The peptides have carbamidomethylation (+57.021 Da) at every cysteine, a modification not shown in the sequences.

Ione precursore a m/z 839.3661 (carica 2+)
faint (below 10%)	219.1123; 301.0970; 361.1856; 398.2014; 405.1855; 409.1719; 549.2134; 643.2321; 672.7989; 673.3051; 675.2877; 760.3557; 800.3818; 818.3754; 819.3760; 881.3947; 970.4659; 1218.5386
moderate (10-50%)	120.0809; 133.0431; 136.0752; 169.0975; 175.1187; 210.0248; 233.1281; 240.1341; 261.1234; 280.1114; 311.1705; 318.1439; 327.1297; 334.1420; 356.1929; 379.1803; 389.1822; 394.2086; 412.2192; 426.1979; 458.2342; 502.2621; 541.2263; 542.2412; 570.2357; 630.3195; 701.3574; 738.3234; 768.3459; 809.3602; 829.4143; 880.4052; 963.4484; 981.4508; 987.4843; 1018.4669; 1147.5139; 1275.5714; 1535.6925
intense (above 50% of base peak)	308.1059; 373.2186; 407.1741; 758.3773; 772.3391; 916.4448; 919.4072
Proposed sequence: FADPDNVFPGCPGER
Reliability: almost certain
Also possible: -
Modified residues: only the fixed ones; Elemental formula: C73H104N20O24S; Precursor error: -4.6 ppm; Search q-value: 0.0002
Peak labels:
| m/z | ion |
|---|---|
| 175.1187 | y1 |
| 361.1856 | y3 |
| 458.2342 | y4 |
| 675.2877 | y6 |
| 772.3391 | y7 |
| 919.4072 | y8 |
| 1018.4669 | y9 |
| 672.7989 | y12(2+) |
| 219.1123 | b2 |
| 334.1420 | b3 |
| 643.2321 | b6-17 |
| 120.0809 | immonium F |
| 133.0431 | immonium C(cam) |
| 673.3051 | y12(2+) isotope |
Probably co-isolated: CFVYPAAATPYGACASAGAQEPTR/3 at m/z 839.38, with b2 308.1059, y3 373.2186, b3 407.1741, y4 502.2621, b4 570.2357, y5 630.3195, y6 701.3574, b6 738.3234, y7 758.3773, b7 809.3602, y8 829.4143, b8 880.4052, y9 916.4448, b9 981.4508, y10 987.4843, y11 1147.5139, y13 1275.5714, y15 1535.6925

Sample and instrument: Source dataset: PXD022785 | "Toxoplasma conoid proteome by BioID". The sample material stems from Toxoplasma gondii RH. Conditions of this sample: strain: RH Δku80 TATi; material: tachyzoites; treatment: biotin; dose: 150 µM; time: 24 h; medium: ED1 medium in human foreskin fibroblasts; extract: streptavidin pulldown. Proteolytic enzyme: trypsin. Data acquired on Q Exactive.